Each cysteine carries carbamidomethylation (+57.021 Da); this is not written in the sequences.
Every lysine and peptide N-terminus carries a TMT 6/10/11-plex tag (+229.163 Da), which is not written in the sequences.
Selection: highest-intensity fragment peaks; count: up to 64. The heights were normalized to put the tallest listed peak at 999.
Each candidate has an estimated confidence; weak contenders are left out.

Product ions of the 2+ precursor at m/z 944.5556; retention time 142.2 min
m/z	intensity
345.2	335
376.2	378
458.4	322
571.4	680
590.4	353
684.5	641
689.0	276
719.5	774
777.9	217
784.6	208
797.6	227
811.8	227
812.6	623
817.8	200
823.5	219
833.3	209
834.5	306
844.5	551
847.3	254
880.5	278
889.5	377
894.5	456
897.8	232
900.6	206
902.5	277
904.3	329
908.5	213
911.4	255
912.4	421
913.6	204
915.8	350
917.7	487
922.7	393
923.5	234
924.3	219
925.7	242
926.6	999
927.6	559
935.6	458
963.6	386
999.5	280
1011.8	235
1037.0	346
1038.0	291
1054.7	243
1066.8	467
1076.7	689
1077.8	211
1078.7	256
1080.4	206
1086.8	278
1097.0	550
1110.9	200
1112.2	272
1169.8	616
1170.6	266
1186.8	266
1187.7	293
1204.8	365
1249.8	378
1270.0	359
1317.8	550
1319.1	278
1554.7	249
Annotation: 345.2 -> b(1), 376.2 -> y(1), 458.4 -> b(2), 571.4 -> b(3), 590.4 -> y(3), 684.5 -> b(4), 719.5 -> y(4), 784.6 -> a(5), 812.6 -> b(5), 834.5 -> y(5), 925.7 -> b(6), 935.6 -> prec-H2O^2, 963.6 -> y(6), 1054.7 -> b(7), 1076.7 -> y(7), 1077.8 -> y(7) iso1, 1169.8 -> b(8), 1170.6 -> b(8) iso1, 1187.7 -> y(8)-NH3, 1204.8 -> y(8), 1317.8 -> y(9)
Call: DLLLQLEDETLK - 0.99
Modified residues: only the fixed ones | Error: -0.2 ppm | Intensity explained: 39% | Cleavages seen: 10 of 11 | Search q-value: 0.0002 | Source protein: Amyloid beta precursor protein binding family B member 1 (APBB1, O00213) | Organism: Homo sapiens | Precursor neutral mass: 1887.097 Da | Order not fixed by the main ion series: T10-L11

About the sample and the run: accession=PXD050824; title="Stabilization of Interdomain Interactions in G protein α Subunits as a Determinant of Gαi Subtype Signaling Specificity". The sample under study is from Homo sapiens. The peptides result from digestion with trypsin. Acquisition details: instrument Orbitrap Fusion, fragmentation CID. Fragment m/z values are accurate only to about 0.5.